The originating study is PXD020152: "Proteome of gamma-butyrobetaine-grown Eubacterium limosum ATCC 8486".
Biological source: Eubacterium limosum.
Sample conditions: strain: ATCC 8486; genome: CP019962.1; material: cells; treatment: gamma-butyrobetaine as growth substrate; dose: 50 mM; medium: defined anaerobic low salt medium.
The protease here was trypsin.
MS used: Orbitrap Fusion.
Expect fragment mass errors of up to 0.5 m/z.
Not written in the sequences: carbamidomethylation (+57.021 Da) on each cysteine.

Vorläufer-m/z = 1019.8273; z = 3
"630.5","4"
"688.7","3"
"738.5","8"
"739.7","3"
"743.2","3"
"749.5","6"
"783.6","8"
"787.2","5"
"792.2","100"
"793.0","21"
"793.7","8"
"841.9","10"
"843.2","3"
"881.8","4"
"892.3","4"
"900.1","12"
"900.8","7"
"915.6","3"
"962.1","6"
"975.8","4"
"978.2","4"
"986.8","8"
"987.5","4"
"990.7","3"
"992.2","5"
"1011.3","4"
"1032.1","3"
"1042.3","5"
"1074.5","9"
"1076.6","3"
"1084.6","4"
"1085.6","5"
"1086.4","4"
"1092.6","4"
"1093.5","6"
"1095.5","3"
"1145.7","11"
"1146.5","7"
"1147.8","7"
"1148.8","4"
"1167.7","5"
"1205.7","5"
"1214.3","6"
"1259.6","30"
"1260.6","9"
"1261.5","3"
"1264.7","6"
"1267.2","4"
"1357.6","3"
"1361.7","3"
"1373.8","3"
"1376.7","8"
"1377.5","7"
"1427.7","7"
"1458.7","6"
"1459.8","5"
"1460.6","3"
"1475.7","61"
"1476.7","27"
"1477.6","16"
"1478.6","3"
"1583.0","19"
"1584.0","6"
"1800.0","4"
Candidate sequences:
1. INALNMDCSDELVPLINPLGEENSIMR (prob. 90%)
Calculated mass: 3056.4617 Da
Share of listed intensity explained: 59%
Source protein: Phenylalanine--tRNA ligase beta subunit (pheT, A0AAC9W4F7)
Location: 529-555
Species: Eubacterium limosum
Observed mass: 3056.460 Da
Fragment ions: y11++ at 630.5 | b13++ at 738.5 | y6 at 749.5 | y14++ at 792.2 | y15++ at 841.9 | b16++ at 900.1 | y10 at 1145.7 | y10 M+1 at 1146.5 | y11 at 1259.6 | y11 M+1 at 1260.6 | b12 at 1376.7 | b12 M+1 at 1377.5 | b13-NH3 at 1458.7 | b13-NH3 M+1 at 1459.8 | b13 at 1475.7 | b13 M+1 at 1476.7 | y14 at 1583.0 | y14 M+1 at 1584.0